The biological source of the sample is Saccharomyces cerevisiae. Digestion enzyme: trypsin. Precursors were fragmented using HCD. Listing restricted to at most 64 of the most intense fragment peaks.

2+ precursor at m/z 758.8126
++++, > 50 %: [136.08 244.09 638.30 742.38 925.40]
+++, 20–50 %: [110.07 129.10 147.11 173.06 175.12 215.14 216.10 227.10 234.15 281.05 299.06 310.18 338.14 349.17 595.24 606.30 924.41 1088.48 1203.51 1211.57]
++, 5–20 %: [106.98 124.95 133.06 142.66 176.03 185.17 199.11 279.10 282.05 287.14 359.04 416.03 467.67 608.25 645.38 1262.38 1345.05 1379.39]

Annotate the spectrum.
[(147.11, "y1 +K"), (234.15, "y2 +S"), (349.17, "y3 +D"), (595.24, "y5 +MD"), (924.41, "y8 +SLE"), (173.06, "b2 +GD"), (244.09, "b3 +A"), (129.10, "y1-H2O"), (216.10, "a3"), (136.08, "immonium Y")]

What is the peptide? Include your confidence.
GDAADYSLEMDDSK (confidence 0.99)

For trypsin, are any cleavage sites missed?
None were missed.

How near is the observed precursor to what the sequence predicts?
The calculated m/z equals 758.8090; accordingly, the error equals +4.7 ppm.

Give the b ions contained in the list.
b2 and b3.